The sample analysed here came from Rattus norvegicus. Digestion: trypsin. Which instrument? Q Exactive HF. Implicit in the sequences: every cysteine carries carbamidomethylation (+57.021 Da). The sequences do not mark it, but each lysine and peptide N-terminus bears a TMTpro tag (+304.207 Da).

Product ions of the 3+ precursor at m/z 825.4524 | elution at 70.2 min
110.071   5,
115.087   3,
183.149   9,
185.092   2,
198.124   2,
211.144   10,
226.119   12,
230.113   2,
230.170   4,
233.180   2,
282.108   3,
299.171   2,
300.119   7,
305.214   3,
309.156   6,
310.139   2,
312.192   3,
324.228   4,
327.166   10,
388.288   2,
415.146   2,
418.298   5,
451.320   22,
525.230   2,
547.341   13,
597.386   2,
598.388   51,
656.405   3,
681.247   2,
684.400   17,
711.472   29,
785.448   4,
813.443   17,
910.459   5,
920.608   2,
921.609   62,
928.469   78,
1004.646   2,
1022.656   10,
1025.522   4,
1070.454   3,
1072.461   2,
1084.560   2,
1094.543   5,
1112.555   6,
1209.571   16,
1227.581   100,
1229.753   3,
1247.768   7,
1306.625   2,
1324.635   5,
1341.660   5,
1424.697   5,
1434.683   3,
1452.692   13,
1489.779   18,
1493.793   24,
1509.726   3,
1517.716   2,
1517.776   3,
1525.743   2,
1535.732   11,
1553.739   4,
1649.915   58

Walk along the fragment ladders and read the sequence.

The precursor ion at m/z 825.4524 carries charge 3+, so its neutral mass is 2473.335 Da.

y series | from C-terminus | start H2O + H+ (19.018):
y1 451.320: +432.302 = K(+304.21)
y2 598.388: +147.068 = F
y3 711.472: +113.084 = L/I
y5 921.609: +210.137 = a gap consistent with L/I + P
y6 1022.656: +101.047 = T
y8 1247.768: +225.112 = a gap consistent with P + Q
From the final y ion to the whole peptide (MH+): 1226.57 = a stretch of undetermined residues

b series | from N-terminus | start H+ (1.007):
b1 418.298: +417.291 = L/I with the terminal +304.21
b2 547.341: +129.043 = E
b3 684.400: +137.059 = H
b4 813.443: +129.043 = E
b5 928.469: +115.026 = D
b6 1025.522: +97.053 = P
b7 1112.555: +87.033 = S
b8 1227.581: +115.026 = D
b9 1324.635: +97.054 = P
b10 1452.692: +128.057 = Q
b11 1553.739: +101.047 = T

The steps fix LEHEDPSDPQT<gap 210.137>LFK, where a mass stands for residues that they leave open. L is written for L/I.

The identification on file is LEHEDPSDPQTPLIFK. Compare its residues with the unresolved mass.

- PL: calculated 210.137, observed 210.137
Its calculated mass is 2473.335 Da, and the precursor gives 2473.335.

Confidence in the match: 0.99
Identified fragments: y1 +K at 451.320 | y2 +F at 598.388 | y3 +I at 711.472 | y5 +PL at 921.609 | y6 +T at 1022.656 | y8 +PQ at 1247.768 | b1 +L at 418.298 | b2 +E at 547.341 | b3 +H at 684.400 | b4 +E at 813.443 | b5 +D at 928.469 | b6 +P at 1025.522 | b7 +S at 1112.555 | b8 +D at 1227.581 | b9 +P at 1324.635 | b10 +Q at 1452.692 | b11 +T at 1553.739 | y6-H2O at 1004.646 | y8-H2O at 1229.753 | b5-H2O at 910.459 | b7-H2O at 1094.543 | b8-H2O at 1209.571 | b9-H2O at 1306.625 | b10-H2O at 1434.683 | b11-H2O at 1535.732 | a3 at 656.405 | a4 at 785.448 | a7 at 1084.560 | a10 at 1424.697 | a11 at 1525.743 | internal PL-CO at 183.149 | internal PS at 185.092 | internal PQ-CO at 198.124 | internal PL at 211.144 | internal PQ at 226.119 | internal QT at 230.113 | internal DPS-H2O at 282.108 | internal DPS at 300.119 | internal PQT-H2O at 309.156 | internal TPL at 312.192 | internal PLI at 324.228 | internal PQT at 327.166 | internal DPSD at 415.146 | internal PSDPQ at 525.230 | imm H at 110.071 | tag ion at 305.214